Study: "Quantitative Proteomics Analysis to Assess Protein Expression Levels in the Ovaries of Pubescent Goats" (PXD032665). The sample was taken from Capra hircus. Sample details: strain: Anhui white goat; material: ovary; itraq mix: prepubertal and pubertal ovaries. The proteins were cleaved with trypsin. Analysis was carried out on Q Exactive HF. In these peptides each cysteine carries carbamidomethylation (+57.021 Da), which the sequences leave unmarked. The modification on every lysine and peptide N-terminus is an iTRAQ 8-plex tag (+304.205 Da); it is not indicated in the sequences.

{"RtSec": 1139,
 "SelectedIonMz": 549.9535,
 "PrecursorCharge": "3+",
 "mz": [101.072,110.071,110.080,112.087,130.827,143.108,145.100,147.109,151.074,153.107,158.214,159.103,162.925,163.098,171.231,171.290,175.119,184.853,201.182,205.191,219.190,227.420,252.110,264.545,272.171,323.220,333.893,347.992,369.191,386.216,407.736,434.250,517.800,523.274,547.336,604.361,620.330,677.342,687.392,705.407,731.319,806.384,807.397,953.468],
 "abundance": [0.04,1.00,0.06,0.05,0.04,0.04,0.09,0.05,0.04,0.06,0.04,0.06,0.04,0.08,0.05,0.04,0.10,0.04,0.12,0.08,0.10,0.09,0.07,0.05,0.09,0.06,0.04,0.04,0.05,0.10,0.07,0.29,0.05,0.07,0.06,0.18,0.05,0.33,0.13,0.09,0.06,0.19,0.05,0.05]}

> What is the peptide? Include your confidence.
ELGTHEGPHNPR (prob. 99%)

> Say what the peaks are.
y(1) 175.12
y(2) 272.17
y(3) 386.22
y(4) 523.27
y(5) 620.33
y(6) 677.34
y(7) 806.38
b(1) 434.25
b(2) 547.34
b(3) 604.36
b(4) 705.41
y(3)-NH3 369.19
b(4)-H2O 687.39
internal-HN 252.11
H immonium 110.07
R-NH3 immonium 112.09

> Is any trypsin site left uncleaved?
No, none.